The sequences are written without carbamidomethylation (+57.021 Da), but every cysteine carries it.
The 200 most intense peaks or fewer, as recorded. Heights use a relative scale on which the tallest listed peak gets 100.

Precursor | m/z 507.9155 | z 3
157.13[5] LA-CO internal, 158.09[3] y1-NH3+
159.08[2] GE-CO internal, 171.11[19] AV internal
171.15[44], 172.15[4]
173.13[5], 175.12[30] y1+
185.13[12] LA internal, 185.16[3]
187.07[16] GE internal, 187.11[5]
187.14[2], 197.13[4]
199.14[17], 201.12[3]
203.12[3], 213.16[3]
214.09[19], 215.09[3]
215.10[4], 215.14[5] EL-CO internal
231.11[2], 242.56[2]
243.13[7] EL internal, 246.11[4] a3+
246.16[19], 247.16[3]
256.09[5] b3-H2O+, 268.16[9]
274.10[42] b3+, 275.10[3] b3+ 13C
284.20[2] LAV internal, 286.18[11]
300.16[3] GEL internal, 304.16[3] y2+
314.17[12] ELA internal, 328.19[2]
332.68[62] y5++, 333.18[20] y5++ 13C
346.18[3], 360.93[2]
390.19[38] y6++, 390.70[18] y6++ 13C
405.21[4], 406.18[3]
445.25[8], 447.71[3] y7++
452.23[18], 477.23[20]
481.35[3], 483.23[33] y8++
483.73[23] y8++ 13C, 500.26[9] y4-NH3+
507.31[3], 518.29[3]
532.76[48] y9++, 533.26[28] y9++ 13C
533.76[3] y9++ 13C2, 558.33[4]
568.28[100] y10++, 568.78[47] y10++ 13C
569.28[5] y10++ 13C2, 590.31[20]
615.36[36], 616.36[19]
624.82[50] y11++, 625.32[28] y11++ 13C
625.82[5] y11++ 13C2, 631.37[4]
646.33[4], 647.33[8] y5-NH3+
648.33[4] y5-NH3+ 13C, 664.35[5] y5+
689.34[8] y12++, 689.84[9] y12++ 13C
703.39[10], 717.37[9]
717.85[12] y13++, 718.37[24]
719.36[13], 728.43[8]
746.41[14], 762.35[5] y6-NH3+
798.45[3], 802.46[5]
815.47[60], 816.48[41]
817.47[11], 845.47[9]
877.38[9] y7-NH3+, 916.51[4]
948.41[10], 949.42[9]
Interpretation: SGELAVADDFGRER
ID confidence: confident, 99%
Monoisotopic mass: 1520.7219 Da
Explained intensity: 58%
Cleavages seen: 11 of 13
Species: Pseudomonas aeruginosa
Residues the ladder does not order: F10-R12

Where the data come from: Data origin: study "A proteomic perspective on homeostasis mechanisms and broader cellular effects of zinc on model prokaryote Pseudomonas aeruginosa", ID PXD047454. Taxonomy: Pseudomonas aeruginosa PAO1. Sample conditions: material: cells; medium: M9 minimal medium; time: 16 h (mid-log phase). Cleavage enzyme: trypsin. Note that the instrument was Q Exactive.